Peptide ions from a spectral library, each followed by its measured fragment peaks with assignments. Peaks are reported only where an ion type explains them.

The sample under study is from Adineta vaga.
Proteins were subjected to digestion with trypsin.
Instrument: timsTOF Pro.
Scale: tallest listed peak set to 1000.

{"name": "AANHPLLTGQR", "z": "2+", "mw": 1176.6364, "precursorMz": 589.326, "data": [[349.165,28,"int(NHP)"],[366.187,125,"a4"],[392.737,31,"y7²⁺"],[394.185,104,"b4"],[461.250,86,"y4"],[461.273,30,"y8²⁺"],[518.290,46,"y9²⁺"],[553.807,41,"y10²⁺"],[556.326,25,"y5-H2O"],[574.336,151,"y5"],[580.809,71,"precursor-NH3²⁺"],[687.414,147,"y6"],[784.468,1000,"y7"],[875.474,43,"b9"],[921.522,50,"y8"]]}
Estimated confidence: confident